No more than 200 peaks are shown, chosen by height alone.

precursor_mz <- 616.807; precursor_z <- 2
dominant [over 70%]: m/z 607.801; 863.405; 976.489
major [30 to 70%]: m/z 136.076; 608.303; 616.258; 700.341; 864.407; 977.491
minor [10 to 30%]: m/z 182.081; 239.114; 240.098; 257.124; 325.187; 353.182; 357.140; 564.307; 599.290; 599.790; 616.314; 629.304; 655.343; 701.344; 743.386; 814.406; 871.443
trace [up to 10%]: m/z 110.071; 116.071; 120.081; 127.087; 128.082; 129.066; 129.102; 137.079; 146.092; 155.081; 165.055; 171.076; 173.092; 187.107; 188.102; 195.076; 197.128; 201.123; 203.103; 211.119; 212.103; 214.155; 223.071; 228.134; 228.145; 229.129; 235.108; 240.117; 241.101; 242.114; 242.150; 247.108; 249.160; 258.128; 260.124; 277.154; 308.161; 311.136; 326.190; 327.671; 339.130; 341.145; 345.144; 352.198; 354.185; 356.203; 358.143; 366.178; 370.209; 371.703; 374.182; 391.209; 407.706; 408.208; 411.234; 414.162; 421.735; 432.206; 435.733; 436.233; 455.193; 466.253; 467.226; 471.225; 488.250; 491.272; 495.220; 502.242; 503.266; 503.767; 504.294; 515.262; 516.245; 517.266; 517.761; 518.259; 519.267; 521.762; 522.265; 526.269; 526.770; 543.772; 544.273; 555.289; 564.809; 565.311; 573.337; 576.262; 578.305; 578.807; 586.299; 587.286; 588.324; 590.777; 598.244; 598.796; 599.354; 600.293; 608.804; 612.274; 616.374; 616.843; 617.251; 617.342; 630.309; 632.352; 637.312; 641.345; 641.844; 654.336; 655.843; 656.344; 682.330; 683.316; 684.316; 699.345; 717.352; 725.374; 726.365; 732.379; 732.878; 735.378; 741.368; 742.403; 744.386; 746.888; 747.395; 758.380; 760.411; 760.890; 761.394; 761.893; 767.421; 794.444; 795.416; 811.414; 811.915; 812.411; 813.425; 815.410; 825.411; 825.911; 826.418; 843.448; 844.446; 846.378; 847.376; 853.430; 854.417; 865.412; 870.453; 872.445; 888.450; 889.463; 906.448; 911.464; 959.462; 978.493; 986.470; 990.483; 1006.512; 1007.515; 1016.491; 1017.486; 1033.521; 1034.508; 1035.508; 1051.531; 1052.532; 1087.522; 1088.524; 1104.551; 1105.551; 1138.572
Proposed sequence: QQIYARQYY (high, 99%)
Molecular formula: C57H81N15O16
Calculated mass: 1231.5986 Da
Bonds covered: 8 of 8
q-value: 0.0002
Organism: Homo sapiens
Measured neutral mass: 1231.599 Da
Order not shown by the fragments: none
Fragment assignments: 182.081 y1, 345.144 y2, 629.304 y4, 700.341 y5, 863.405 y6, 432.206 y6^2, 976.489 y7, 1104.551 y8, 257.124 b2, 370.209 b3, 760.411 b6, 1051.531 b8, 526.269 b8^2, 455.193 y3-18, 612.274 y4-17, 683.316 y5-17, 846.378 y6-17, 959.462 y7-17, 1087.522 y8-17, 239.114 b2-18, 240.098 b2-17, 352.198 b3-18, 353.182 b3-17, 515.262 b4-18, 516.245 b4-17, 586.299 b5-18, 587.286 b5-17, 742.403 b6-18, 743.386 b6-17, 371.703 b6-18^2, 870.453 b7-18, 871.443 b7-17, 435.733 b7-18^2, 1033.521 b8-18, 1034.508 b8-17, 517.266 b8-18^2, 517.761 b8-17^2, 229.129 a2, 607.801 prec-18^2, 214.155 int QI-28, 228.145 int AR, 235.108 int YA, 242.150 int QI, 249.160 int IY-28, 277.154 int IY, 356.203 int ARQ, 391.209 int YAR, 504.294 int IYAR, 519.267 int YARQ, 136.076 immonium Y, 137.079 immonium Y M+1, 240.117 b2-18 M+1, 241.101 b2-17 M+1, 258.128 b2 M+1, 354.185 b3-17 M+1, 436.233 b7-18^2 M+1, 518.259 b8-17^2 M+1, 526.770 b8^2 M+1, 608.303 prec-18^2 M+1, 608.804 prec-18^2 M+2, 630.309 y4 M+1, 684.316 y5-17 M+1, 701.344 y5 M+1, 744.386 b6-17 M+1, 847.376 y6-17 M+1, 864.407 y6 M+1, 865.412 y6 M+2, 872.445 b7-17 M+1, 977.491 y7 M+1, 978.493 y7 M+2, 1035.508 b8-17 M+1, 1052.532 b8 M+1, 1088.524 y8-17 M+1, 1105.551 y8 M+1

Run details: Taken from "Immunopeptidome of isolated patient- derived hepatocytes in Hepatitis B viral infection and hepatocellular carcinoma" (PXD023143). Organism(s): Homo sapiens. Recorded for this sample: extract: HLA-I bound peptides (immunoprecipitation). There was no protease digestion in this experiment. The mass spectrometer used was Orbitrap Fusion Lumos, with HCD as the fragmentation method.